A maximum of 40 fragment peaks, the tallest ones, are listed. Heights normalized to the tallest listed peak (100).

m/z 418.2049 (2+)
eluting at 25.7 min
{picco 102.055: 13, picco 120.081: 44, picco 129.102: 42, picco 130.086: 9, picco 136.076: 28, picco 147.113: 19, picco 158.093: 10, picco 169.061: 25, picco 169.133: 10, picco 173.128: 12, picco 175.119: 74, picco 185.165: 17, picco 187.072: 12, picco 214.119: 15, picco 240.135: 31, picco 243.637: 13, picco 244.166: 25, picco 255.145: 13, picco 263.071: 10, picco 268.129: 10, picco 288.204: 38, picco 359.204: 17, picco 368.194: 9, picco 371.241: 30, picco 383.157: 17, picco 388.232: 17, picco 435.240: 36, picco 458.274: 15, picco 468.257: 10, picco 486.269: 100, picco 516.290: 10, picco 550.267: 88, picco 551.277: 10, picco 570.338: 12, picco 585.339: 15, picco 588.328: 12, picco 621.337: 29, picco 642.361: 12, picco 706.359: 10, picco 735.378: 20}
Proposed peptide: EGVDM[+15.9949]LR [0.99]
PTMs: oxidation on M5
Residues the ladder does not order: none
Marked peaks:
{picco 102.055: 13 = a1, picco 120.081: 44 = ?, picco 129.102: 42 = ?, picco 130.086: 9 = ?, picco 136.076: 28 = ?, picco 147.113: 19 = ?, picco 158.093: 10 = y1-NH3, picco 169.061: 25 = b2-H2O, picco 169.133: 10 = ?, picco 173.128: 12 = ?, picco 175.119: 74 = y1, picco 185.165: 17 = ?, picco 187.072: 12 = b2, picco 214.119: 15 = ?, picco 240.135: 31 = ?, picco 243.637: 13 = ?, picco 244.166: 25 = ?, picco 255.145: 13 = ?, picco 263.071: 10 = ?, picco 268.129: 10 = b3-H2O, picco 288.204: 38 = y2, picco 359.204: 17 = ?, picco 368.194: 9 = ?, picco 371.241: 30 = y3-CH4SO, picco 383.157: 17 = b4-H2O, picco 388.232: 17 = ?, picco 435.240: 36 = y3, picco 458.274: 15 = ?, picco 468.257: 10 = ?, picco 486.269: 100 = y4-CH4SO, picco 516.290: 10 = ?, picco 550.267: 88 = y4, picco 551.277: 10 = ?, picco 570.338: 12 = ?, picco 585.339: 15 = y5-CH4SO, picco 588.328: 12 = ?, picco 621.337: 29 = ?, picco 642.361: 12 = y6-CH4SO, picco 706.359: 10 = y6, picco 735.378: 20 = ?}

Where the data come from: The proteins were cleaved with trypsin. The data come from Orbitrap Fusion Lumos.